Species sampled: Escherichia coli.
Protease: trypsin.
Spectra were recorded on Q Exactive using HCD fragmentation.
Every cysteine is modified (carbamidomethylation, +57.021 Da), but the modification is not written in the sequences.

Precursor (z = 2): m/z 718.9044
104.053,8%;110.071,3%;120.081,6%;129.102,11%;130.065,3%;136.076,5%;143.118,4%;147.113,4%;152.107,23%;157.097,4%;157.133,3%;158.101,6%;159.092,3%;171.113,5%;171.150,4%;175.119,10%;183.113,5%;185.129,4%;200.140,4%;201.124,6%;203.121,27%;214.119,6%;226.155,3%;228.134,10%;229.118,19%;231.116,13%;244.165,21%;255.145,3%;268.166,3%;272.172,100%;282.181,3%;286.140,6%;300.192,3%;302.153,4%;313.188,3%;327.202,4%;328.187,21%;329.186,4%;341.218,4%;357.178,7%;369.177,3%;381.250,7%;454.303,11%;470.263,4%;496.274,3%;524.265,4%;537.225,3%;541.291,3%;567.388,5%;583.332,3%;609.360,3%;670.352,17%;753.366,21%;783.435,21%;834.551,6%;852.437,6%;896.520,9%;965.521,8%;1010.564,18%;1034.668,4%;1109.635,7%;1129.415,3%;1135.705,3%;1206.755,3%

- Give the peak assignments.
  175.119	y1+
200.140	NL-CO internal
201.124	a2+
214.119	VN internal
228.134	NL internal
229.118	b2+
255.145	y2-NH3+
272.172	y2+
300.192	a3+
313.188	VVN internal
327.202	VNL internal
328.187	b3+
341.218	NLI internal
583.332	b10++
670.352	y5+
783.435	y6+
896.520	y7+
1010.564	y8+
1109.635	y9+

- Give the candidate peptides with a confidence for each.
  LDVVNLISK(cr)DPR (prob. 90%)

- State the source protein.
  Trehalose-6-phosphate hydrolase (treC, P28904), residues 199 to 210.

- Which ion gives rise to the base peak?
  m/z 272.172 = y2+; the last 2 residues (PR), charge 1+.

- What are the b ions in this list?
  b2, b3 and b10.

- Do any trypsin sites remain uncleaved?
  There are none.